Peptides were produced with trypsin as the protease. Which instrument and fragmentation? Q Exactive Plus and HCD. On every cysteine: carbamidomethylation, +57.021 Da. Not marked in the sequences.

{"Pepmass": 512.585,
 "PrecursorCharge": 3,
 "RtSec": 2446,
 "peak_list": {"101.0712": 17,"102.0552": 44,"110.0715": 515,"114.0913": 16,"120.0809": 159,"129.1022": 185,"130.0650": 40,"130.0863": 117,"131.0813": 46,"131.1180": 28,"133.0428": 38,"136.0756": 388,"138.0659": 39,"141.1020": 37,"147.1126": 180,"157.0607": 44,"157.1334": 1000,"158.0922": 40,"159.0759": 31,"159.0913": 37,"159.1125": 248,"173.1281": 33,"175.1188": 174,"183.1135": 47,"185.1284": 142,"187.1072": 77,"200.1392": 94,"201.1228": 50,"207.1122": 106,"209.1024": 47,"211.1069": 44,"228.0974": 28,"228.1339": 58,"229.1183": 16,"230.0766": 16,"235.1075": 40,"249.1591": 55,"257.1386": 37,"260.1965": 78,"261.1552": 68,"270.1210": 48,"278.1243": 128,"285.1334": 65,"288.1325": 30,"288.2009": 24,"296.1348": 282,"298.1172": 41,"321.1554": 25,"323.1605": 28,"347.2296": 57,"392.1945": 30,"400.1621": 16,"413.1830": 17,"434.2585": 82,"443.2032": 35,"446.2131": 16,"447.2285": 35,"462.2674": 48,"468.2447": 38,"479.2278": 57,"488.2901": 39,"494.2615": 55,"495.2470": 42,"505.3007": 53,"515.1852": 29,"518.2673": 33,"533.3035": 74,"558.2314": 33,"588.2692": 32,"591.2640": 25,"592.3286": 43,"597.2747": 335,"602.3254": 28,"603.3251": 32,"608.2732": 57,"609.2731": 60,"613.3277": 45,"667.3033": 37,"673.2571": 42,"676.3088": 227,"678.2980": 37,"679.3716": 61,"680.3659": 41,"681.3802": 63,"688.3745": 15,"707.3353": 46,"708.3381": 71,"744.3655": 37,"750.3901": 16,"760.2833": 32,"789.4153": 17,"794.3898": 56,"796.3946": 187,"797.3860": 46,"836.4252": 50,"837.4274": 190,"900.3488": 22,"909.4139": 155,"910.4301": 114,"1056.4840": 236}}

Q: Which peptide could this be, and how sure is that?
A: AISAHFDDSSASSLK, probability 99%

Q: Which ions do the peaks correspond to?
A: imm. H at 110.0715, imm. F at 120.0809, y1-H2O at 129.1022, y1-NH3 at 130.0863, internal-SA-CO at 131.0813, y1 at 147.1126, a2 at 157.1334, internal-SA at 159.0759, internal-IS-CO at 173.1281, internal-IS-H2O at 183.1135, b2 at 185.1284, internal-IS at 201.1228, internal-AH at 209.1024, internal-HF-CO at 257.1386, y2 at 260.1965, internal-SAH-H2O at 278.1243, internal-HF at 285.1334, internal-SAH at 296.1348, y3 at 347.2296, internal-HFD at 400.1621, y4 at 434.2585, internal-SAHF at 443.2032, y5 at 505.3007, internal-HFDD at 515.1852, y11-H2O++ at 588.2692, y6 at 592.3286, y11++ at 597.2747, y13-H2O++ at 667.3033, y13++ at 676.3088, y8 at 794.3898, y9 at 909.4139, y10 at 1056.4840

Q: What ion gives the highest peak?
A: m/z 157.1334 = a2; the first 2 residues (AI), charge 1+, minus CO.